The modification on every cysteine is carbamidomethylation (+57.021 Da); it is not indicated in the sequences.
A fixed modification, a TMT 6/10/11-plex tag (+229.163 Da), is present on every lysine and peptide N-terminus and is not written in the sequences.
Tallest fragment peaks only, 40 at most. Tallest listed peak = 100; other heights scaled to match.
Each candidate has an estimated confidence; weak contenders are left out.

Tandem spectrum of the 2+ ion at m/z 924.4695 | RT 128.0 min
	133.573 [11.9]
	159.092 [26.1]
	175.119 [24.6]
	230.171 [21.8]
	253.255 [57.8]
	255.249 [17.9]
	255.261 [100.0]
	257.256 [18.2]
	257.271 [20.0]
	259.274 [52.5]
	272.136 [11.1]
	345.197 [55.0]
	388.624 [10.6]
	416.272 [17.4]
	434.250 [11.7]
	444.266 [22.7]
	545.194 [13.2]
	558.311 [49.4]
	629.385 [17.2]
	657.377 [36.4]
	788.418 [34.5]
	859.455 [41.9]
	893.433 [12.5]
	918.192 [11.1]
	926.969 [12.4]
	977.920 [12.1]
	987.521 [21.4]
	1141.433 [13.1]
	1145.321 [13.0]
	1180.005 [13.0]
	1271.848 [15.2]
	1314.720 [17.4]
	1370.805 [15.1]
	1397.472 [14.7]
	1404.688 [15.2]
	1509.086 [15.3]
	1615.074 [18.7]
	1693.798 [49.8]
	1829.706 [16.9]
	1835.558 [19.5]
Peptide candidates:
- DVNVMAQTWEVGNR, probability 99%
Mods: only the fixed ones; Calculated mass: 1846.9199 Da; Error: +2.5 ppm; Share of listed intensity explained: 39%; Bonds covered: 8 of 13; Protein match: VWFD domain-containing protein (MGAL_10B075027, A0A8B6DL53); Taxon: Mytilus galloprovincialis; Observed mass: 1846.924 Da
Marked peaks: 175.119 y1; 345.197 b1; 444.266 b2; 558.311 b3; 657.377 b4; 788.418 b5; 859.455 b6; 987.521 b7; 272.136 y2-NH3; 416.272 a2; 629.385 a4; 159.092 imm W; 230.171 intact tag

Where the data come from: The sample is from Mytilus galloprovincialis. Digestion protease: trypsin. Instrument for these spectra: LTQ Orbitrap Elite.